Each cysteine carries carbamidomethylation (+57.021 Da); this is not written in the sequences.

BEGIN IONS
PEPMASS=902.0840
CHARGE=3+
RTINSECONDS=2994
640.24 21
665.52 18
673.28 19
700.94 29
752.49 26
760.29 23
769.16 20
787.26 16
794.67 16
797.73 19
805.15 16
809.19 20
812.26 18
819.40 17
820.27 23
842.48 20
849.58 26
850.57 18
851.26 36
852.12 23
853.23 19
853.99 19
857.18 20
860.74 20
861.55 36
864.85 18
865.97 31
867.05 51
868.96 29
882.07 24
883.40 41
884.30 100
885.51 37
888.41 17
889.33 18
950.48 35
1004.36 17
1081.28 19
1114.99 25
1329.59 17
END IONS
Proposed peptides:
1. LLESSTSSPGADIAAGNEQDDAVAEEK (60%)
Observed mass: 2703.230 Da
Labelled peaks: 851.26: b18^2 | 950.48: y19^2 | 700.94: b15^2 | 1114.99: b23^2 | 665.52: b14^2 | 1004.36: y9 | 1329.59: b14

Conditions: The proteins were cleaved with trypsin. Peptide fragmentation: CID. Fragments were measured at unit resolution, so match them within 0.5 m/z.